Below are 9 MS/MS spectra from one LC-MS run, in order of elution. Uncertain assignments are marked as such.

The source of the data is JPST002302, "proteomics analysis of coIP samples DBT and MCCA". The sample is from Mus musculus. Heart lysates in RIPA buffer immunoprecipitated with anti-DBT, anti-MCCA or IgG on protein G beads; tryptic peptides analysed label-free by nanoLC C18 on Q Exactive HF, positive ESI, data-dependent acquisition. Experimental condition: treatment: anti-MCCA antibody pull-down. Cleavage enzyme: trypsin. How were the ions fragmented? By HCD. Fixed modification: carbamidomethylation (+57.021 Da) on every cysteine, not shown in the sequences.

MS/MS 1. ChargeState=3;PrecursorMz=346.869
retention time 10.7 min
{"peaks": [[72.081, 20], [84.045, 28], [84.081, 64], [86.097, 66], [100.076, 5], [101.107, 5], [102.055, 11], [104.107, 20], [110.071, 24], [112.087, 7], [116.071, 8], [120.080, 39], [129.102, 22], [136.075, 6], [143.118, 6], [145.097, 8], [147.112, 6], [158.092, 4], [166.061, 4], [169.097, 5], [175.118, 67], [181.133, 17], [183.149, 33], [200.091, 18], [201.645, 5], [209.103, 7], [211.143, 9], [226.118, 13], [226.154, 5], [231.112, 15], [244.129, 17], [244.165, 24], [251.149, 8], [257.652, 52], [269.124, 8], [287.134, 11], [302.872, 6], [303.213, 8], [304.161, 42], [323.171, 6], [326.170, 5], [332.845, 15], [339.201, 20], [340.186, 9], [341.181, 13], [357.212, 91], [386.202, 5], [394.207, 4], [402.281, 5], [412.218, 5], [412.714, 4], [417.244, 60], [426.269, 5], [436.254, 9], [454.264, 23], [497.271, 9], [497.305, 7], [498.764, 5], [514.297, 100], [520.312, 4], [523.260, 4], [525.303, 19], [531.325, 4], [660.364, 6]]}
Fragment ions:
175.12: y1 +R
304.16: y2 +E
417.24: y3 +I
514.30: y4 +P
257.65: y4^2
244.13: b2 +KD
357.21: b3 +L
454.26: b4 +P
525.30: b5 +A
158.09: y1-NH3
287.13: y2-NH3
497.27: y4-NH3
226.12: b2-H2O
339.20: b3-H2O
340.19: b3-NH3
436.25: b4-H2O
101.11: a1
426.27: a4
497.31: a5
169.10: PA internal
183.15: LP-CO internal
211.14: LP internal
326.17: DLP internal
84.05: imm. E-H2O
84.08: imm. K-NH3
86.10: imm. L/I
102.06: imm. E
112.09: imm. R-NH3
Sequence: KDLPAPIER (firm)
Modifications: none | Monoisotopic mass: 1037.5869 Da | Matched intensity: 68% | Specificity: one end was not made by the enzyme

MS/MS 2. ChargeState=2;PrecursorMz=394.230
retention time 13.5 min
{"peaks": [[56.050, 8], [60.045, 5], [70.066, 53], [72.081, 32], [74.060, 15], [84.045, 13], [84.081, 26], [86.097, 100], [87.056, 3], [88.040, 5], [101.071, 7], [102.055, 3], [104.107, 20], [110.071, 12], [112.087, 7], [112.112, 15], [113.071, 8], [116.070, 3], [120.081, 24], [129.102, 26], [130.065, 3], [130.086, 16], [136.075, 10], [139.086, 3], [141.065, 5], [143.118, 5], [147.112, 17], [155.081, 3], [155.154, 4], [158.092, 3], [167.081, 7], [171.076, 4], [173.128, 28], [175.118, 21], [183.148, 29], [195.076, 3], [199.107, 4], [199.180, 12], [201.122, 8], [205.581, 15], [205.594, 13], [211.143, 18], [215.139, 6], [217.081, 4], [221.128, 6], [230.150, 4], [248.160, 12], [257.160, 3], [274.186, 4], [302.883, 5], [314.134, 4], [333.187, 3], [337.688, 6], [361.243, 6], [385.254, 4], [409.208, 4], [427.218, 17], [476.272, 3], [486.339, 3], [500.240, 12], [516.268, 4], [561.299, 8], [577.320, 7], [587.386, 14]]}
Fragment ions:
147.11: y1 +K
248.16: y2 +T
361.24: y3 +L
476.27: y4 +D
577.32: y5 +T
211.14: b2 +(+26.02)-LA
427.22: b4 +TD
129.10: y1-H2O
130.09: y1-NH3
230.15: y2-H2O
409.21: b4-H2O
112.11: a1
183.15: a2
74.06: imm. T
84.08: imm. K-NH3
86.10: imm. L/I
88.04: imm. D
Sequence: (+26.02)-LATDLTK (good)
Modifications: an acetaldehyde adduct on the N-terminus | Monoisotopic mass: 786.4487 Da | Matched intensity: 42% | Taxon: Mus musculus

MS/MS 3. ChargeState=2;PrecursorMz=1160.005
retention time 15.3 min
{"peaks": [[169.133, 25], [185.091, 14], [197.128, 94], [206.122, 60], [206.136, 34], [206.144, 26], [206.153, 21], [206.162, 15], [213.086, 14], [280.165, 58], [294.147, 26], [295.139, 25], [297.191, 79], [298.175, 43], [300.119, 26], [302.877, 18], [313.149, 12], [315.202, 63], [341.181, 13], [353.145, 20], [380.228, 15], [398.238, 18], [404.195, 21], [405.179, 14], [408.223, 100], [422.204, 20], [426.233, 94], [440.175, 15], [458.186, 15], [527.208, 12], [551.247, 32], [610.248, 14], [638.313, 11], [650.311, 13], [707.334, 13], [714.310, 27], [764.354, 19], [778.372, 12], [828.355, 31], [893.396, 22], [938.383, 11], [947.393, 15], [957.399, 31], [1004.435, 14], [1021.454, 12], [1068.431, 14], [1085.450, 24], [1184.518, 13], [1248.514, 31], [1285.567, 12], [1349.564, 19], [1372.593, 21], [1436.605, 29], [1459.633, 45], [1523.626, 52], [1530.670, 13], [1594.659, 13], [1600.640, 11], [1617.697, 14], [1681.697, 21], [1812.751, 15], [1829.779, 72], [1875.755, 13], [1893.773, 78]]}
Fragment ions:
294.15: y2 +M(+15.99)K
422.20: y3 +Q
551.25: y4 +E
714.31: y5 +Y
828.36: y6 +N
957.40: y7 +E
1085.45: y8 +Q
1248.51: y9 +Y
1349.56: y10 +T
1436.61: y11 +S
1523.63: y12 +S
1594.66: y13 +A
1681.70: y14 +S
1893.77: y16 +PD
947.39: y16^2
197.13: b2 +(+26.02)-LG
298.18: b3 +T
426.23: b4 +Q
638.31: b6 +PD
404.20: y3-H2O
405.18: y3-NH3
650.31: y5-CH4SO
764.35: y6-CH4SO
893.40: y7-CH4SO
1021.45: y8-CH4SO
1068.43: y8-NH3
1184.52: y9-CH4SO
1285.57: y10-CH4SO
1372.59: y11-CH4SO
1459.63: y12-CH4SO
1530.67: y13-CH4SO
1617.70: y14-CH4SO
1829.78: y16-CH4SO
1875.76: y16-H2O
938.38: y16-H2O^2
280.17: b3-H2O
408.22: b4-H2O
707.33: b7-H2O
778.37: b8-H2O
169.13: a2
398.24: a4
185.09: PD-CO internal
213.09: PD internal
300.12: PDS internal
458.19: PDSAS internal
Sequence: (+26.02)-LGTQPDSASSTYQENYEQM(+15.99)K (good)
Modifications: an acetaldehyde adduct on the N-terminus and oxidation on M19 | Monoisotopic mass: 2318.0009 Da | Matched intensity: 73% | Taxon: Mus musculus

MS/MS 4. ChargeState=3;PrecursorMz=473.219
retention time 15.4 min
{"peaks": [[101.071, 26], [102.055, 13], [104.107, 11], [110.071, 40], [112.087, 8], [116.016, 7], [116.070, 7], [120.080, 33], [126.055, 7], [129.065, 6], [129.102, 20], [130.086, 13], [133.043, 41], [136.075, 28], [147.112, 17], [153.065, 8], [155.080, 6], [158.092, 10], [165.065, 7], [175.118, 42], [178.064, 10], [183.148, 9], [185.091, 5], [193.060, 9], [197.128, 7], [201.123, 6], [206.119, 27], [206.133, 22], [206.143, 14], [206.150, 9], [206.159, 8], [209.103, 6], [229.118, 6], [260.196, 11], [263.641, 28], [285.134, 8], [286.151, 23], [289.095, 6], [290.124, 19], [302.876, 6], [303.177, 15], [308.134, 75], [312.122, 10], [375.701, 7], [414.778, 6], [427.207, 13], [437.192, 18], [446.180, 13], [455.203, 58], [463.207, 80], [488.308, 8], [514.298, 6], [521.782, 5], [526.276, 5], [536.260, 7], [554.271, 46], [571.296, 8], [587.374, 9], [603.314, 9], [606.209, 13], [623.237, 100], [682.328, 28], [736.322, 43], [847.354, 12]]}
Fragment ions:
175.12: y1 +R
303.18: y2 +Q
463.21: y3 +C
623.24: y4 +C
312.12: y4^2
736.32: y5 +L
308.13: b3 +(+42.01)-GAH
455.20: b4 +F
554.27: b5 +V
682.33: b6 +Q
158.09: y1-NH3
286.15: y2-NH3
446.18: y3-NH3
606.21: y4-NH3
847.35: y6-NH3
153.07: b2-H2O
290.12: b3-H2O
437.19: b4-H2O
536.26: b5-H2O
427.21: a4
526.28: a5
209.10: AH internal
285.13: HF internal
289.10: CQ internal
101.07: imm. Q
110.07: imm. H
112.09: imm. R-NH3
120.08: imm. F
133.04: imm. C(cam)
Sequence: (+42.01)-GAHFVQLCCQR (good)
Modifications: acetylation on the N-terminus | Monoisotopic mass: 1416.6391 Da | Matched intensity: 68% | Taxon: Mus musculus

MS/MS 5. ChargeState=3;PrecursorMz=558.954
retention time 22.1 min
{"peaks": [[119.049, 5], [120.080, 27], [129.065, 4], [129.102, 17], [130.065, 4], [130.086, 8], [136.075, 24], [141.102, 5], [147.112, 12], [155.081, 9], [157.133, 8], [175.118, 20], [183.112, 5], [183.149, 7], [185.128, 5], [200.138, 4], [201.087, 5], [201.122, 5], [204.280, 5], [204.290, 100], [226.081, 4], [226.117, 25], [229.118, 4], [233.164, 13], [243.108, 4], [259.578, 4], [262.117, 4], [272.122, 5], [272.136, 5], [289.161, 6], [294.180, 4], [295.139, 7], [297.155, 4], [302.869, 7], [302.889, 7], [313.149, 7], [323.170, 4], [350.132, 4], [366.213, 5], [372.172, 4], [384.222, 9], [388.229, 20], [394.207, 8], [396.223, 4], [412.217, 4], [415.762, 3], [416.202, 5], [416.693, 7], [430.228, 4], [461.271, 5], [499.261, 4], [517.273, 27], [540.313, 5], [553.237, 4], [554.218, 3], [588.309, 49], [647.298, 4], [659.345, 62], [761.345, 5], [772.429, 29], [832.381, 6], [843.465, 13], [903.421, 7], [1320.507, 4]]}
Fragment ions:
175.12: y1 +R
289.16: y2 +N
388.23: y3 +V
517.27: y4 +E
588.31: y5 +A
659.35: y6 +A
772.43: y7 +L
843.47: y8 +A
647.30: b5
761.35: b6 +N
832.38: b7 +A
903.42: b8 +A
272.14: y2-NH3
499.26: y4-H2O
233.16: a2
157.13: AL-CO internal
185.13: AL internal
201.09: AE internal
201.12: EV-CO internal
229.12: EV internal
272.12: AAE internal
120.08: imm. F
Sequence: FLEQQ(+0.98)NAALAAEVNR (tentative) / FLEQ(+0.98)QNAALAAEVNR (tentative) / FLEQQN(+0.98)AALAAEVNR (speculative)
Taxon: Mus musculus

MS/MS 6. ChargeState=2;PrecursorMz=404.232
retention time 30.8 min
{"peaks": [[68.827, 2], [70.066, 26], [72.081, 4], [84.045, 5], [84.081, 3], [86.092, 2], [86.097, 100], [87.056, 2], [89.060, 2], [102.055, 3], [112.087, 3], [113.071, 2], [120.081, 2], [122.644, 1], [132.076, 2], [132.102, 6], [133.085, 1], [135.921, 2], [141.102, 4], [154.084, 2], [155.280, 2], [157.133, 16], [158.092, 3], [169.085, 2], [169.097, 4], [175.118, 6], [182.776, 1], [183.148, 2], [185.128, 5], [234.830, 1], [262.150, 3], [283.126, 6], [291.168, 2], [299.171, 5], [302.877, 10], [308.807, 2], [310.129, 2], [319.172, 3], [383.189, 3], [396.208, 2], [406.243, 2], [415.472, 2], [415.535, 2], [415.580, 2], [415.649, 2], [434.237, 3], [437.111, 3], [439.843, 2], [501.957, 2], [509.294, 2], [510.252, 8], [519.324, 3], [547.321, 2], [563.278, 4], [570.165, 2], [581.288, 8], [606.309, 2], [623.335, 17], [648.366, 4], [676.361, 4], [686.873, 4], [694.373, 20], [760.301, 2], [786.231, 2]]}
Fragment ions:
132.10: y1 +I
283.13: y2 +E(+21.98)
396.21: y3 +I
509.29: y4 +L
623.34: y5 +N
694.37: y6 +A
185.13: b2 +LA
299.17: b3 +N
676.36: b6 +LIE(+21.98)
606.31: y5-NH3
157.13: a2
648.37: a6
86.10: imm. L/I
87.06: imm. N
Sequence: LANLIEI + a sodium ion in place of a proton (+21.982 Da) (site open) (good)

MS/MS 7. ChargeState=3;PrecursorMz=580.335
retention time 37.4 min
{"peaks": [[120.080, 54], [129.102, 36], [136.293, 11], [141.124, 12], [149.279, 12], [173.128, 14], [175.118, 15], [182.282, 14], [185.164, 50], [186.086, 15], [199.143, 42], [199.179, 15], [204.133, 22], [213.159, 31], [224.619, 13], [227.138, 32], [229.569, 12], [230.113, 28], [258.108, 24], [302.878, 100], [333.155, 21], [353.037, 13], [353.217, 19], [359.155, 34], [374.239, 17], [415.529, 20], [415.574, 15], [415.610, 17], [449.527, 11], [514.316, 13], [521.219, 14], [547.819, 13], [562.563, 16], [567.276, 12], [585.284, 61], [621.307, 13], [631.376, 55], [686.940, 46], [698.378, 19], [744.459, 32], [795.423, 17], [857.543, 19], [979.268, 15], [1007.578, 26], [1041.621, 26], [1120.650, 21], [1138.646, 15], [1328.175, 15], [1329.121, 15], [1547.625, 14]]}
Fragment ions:
204.13: y2 +GK
374.24: y4 +GL
631.38: y7 +GSI
744.46: y8 +L
857.54: y9 +L
1041.62: y11 +PS
227.14: b2 +(+42.01)-AI
585.28: b5 +TQE
795.42: b7 +LP
129.10: y1-H2O
567.28: b5-H2O
199.14: a2
359.16: TQE internal
Sequence: (+42.01)-AITQELPSLLGSIGLGK (good)
Modifications: acetylation on the N-terminus | Monoisotopic mass: 1737.9877 Da | Matched intensity: 34% | Taxon: Mus musculus

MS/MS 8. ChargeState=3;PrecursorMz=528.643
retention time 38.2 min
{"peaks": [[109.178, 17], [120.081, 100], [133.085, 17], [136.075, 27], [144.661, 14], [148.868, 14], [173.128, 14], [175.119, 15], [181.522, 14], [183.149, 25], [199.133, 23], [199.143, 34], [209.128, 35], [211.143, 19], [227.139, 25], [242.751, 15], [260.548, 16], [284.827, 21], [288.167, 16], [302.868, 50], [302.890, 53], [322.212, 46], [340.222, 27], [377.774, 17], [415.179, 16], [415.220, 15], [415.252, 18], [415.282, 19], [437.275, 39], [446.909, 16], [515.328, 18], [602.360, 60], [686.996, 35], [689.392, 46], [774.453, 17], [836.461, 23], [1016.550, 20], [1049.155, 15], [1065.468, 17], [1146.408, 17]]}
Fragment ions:
175.12: y1 +R
515.33: y4 +LNL
602.36: y5 +S
689.39: y6 +S
836.46: y7 +F
227.14: b2 +(+26.02)-IS
340.22: b3 +L
437.28: b4 +P
1016.55: y9-H2O
209.13: b2-H2O
322.21: b3-H2O
199.14: a2
183.15: LP-CO internal
211.14: LP internal
120.08: imm. F
Sequence: (+26.02)-ISLPLPTFSSLNLR (good)
Modifications: an acetaldehyde adduct on the N-terminus | Monoisotopic mass: 1582.9083 Da | Matched intensity: 51% | Taxon: Mus musculus

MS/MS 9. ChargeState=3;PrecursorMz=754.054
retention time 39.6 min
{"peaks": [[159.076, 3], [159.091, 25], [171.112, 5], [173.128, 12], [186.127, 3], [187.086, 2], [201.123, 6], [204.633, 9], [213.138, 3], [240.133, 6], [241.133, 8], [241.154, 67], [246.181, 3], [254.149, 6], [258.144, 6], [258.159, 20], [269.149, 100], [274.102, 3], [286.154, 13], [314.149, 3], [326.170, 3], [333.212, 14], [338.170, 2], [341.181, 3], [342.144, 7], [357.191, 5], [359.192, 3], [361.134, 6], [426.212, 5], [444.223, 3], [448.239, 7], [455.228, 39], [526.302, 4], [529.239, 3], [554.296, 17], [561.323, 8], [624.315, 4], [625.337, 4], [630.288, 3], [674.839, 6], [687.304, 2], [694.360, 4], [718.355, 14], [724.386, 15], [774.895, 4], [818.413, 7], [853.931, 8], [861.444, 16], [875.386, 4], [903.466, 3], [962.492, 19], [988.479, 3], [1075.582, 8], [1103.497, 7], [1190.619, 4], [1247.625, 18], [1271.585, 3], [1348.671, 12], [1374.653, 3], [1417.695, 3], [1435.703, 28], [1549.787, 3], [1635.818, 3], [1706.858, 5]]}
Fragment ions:
1190.62: y10
1247.63: y11 +G
624.32: y11^2
1417.70: b14
Sequence: NGAQQGRLSVGSVYRPNQNGR at M+2 (speculative) / N(+0.98)GAQQGRLSVGSVYRPNQNGR at M+1 (speculative)